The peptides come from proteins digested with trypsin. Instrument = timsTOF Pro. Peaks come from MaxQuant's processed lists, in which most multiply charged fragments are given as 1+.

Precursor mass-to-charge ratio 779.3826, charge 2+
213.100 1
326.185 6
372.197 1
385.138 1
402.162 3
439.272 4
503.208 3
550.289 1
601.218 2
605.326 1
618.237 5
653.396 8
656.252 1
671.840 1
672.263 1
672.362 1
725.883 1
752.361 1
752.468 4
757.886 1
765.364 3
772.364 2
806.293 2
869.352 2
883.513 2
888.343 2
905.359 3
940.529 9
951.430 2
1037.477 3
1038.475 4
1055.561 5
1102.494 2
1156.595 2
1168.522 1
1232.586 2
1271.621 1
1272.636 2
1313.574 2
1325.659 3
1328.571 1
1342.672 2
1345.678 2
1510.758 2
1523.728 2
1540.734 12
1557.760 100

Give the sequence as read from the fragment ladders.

Precursor at m/z 779.3826 and 2+, hence neutral mass 1556.751 Da.

y ions: C-terminus first, starting mass water plus a proton (19.018):
y2 213.100: +194.082 = a gap that fits G + H (order open)
y3 326.185: +113.085 = L/I
y4 439.272: +113.087 = L/I
y ion 653.396: +214.124 = a gap that fits L/I + T (order open)
y ion 752.468: +99.072 = V
y ion 883.513: +131.045 = M
y ion 940.529: +57.016 = G
y ion 1055.561: +115.032 = D
y ion 1156.595: +101.034 = T
y ion 1271.621: +115.026 = D
y ion 1342.672: +71.051 = A
From the last y ion up to MH+: 215.09 = a gap that fits N + T, or Q + S (order open)

b ladder from the N-terminus, baseline proton = 1.007:
b ion 402.162: +401.155 = a gap, not read here
b ion 503.208: +101.046 = T
b ion 618.237: +115.029 = D
b ion 806.293: +188.056 = a gap that fits G + M (order open)
b ion 905.359: +99.066 = V
b ion 1232.586: +327.227 = a gap, not read here
b ion 1345.678: +113.092 = L/I
Spacing between the final b ion and MH+ minus water: 194.07 = a gap that fits G + H (order open)

Result: [215.09 Da]ADTDGMV[214.124 Da]LL[194.082 Da], incomplete where a mass is shown. I and L are not distinguished.

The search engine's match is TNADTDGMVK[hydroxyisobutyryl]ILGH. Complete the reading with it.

Gap 215.09 -> TN (215.091)
Gap 214.124 -> K[hydroxyisobutyryl] (214.132)
Gap 194.082 -> GH (194.080)
The peptide's calculated mass is 1556.750 Da.

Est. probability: 90%
Peak identities:
213.100,y(2) +GH
326.185,y(3) +L
439.272,y(4) +I
653.396,y(5) +K[hydroxyisobutyryl]
752.468,y(6) +V
883.513,y(7) +M
940.529,y(8) +G
1055.561,y(9) +D
1156.595,y(10) +T
1271.621,y(11) +D
1342.672,y(12) +A
671.840,y(12) 2+
402.162,b(4)
503.208,b(5) +T
618.237,b(6) +D
806.293,b(8) +GM
905.359,b(9) +V
1232.586,b(11) +K[hydroxyisobutyryl]I
1345.678,b(12) +L
1325.659,y(12)-NH3
385.138,b(4)-NH3
601.218,b(6)-NH3
888.343,b(9)-NH3
1102.494,b(10)-NH3
1557.760,precursor